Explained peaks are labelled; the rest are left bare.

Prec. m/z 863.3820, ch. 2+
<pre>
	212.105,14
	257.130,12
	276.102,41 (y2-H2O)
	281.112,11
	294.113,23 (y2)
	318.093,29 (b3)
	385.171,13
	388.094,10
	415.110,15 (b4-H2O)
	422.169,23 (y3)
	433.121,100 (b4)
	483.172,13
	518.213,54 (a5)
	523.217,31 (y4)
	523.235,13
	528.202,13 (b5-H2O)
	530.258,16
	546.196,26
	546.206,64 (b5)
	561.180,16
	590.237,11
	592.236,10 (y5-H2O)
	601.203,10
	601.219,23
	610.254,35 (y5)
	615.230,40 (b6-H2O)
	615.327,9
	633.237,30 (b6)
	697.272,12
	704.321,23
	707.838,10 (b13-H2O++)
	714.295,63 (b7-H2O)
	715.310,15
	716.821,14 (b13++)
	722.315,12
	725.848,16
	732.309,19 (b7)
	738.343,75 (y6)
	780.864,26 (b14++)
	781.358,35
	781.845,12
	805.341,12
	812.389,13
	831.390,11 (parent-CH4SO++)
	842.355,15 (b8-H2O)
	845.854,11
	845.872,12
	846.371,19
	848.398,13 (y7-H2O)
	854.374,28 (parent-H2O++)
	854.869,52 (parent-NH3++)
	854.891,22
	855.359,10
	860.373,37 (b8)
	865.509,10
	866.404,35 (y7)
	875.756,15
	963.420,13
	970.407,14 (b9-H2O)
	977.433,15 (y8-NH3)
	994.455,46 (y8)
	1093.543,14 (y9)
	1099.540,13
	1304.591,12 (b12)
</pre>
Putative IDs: {"SDDDLSVQQKSTQQM[+15.9949]": 0.99}
PTMs: oxidation on M15
Chemical formula: C67H112N20O31S
Theoretical neutral mass: 1724.7523 Da

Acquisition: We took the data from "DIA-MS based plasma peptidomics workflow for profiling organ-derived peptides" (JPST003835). Biological source: Mus musculus. Conditions of this sample: material: muscle; extract: endogenous peptide extract. Protease digestion: not performed. Spectra were acquired on timsTOF HT.